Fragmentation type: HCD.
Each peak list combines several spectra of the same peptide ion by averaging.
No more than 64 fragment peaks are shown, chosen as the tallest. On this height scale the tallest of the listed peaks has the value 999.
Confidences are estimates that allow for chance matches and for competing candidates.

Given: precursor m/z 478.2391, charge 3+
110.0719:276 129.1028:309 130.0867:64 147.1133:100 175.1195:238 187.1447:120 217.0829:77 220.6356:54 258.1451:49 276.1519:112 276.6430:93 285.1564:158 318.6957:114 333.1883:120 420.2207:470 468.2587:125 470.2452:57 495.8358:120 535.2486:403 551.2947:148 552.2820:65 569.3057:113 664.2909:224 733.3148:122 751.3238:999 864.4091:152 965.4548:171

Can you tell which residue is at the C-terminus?
It is arginine (R).

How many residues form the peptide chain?
Residue count: 13.

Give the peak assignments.
110.07 immonium H, 175.12 y1, 217.08 int. SE, 276.15 b5-H2O^2, 276.64 b5-NH3^2, 285.16 b5^2, 333.19 y3, 420.22 y4, 468.26 b4, 535.25 y5, 551.29 b5-H2O, 552.28 b5-NH3, 569.31 b5, 664.29 y6, 733.31 y7-H2O, 751.32 y7, 864.41 y8, 965.45 y9

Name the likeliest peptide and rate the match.
KTTHTISEDSASR
ID confidence: 99%
Not ruled out: n/a

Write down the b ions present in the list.
b4 and b5.

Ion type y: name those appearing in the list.
y1, y3, y4, y5, y6, y7, y8 and y9.